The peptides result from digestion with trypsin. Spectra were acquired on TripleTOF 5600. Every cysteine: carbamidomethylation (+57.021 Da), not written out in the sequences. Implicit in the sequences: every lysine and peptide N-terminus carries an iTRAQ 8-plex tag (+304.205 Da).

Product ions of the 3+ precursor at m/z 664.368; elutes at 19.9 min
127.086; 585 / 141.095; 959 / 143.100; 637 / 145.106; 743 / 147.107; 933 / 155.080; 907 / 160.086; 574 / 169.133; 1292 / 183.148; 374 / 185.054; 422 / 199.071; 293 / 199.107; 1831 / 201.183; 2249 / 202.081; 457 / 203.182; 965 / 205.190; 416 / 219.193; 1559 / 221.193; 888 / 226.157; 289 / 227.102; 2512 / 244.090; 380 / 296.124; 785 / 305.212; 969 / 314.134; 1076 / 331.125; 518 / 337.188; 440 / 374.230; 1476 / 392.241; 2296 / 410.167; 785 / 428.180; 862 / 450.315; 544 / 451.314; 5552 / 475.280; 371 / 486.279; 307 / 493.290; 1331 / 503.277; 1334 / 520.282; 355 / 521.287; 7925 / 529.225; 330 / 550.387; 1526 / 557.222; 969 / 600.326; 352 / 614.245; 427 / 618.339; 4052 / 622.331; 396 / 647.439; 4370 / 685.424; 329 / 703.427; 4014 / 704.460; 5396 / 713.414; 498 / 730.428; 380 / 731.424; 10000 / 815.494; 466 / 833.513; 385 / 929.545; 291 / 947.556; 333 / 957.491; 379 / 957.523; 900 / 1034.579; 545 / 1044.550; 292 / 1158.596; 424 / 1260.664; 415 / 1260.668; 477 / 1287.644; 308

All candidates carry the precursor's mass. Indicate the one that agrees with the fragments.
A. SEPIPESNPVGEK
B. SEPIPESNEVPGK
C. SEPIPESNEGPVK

C = SEPIPESNEGPVK. Series b and y, matched ions: 12 for A, 14 for B and 16 for C.

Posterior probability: 99%
Peaks accounted for: 451.314: y1 | 550.387: y2 | 647.439: y3 | 704.460: y4 | 833.513: y5 | 947.556: y6 | 1034.579: y7 | 1260.668: y9 | 392.241: b1 | 521.287: b2 | 618.339: b3 | 731.424: b4 | 957.523: b6 | 1044.550: b7 | 1158.596: b8 | 1287.644: b9 | 815.494: y5-H2O | 929.545: y6-H2O | 622.331: y9-NH3 2+ | 503.277: b2-H2O | 600.326: b3-H2O | 713.414: b4-H2O | 493.290: a2 | 703.427: a4 | 127.086: int(GP-CO) | 155.080: int(GP) | 199.107: int(EP-CO) | 202.081: int(SN) | 227.102: int(EP) | 296.124: int(PES-H2O) | 314.134: int(PES) | 331.125: int(ESN) | 428.180: int(PESN) | 557.222: int(PESNE) | 614.245: int(PESNEG) | 305.212: intact tag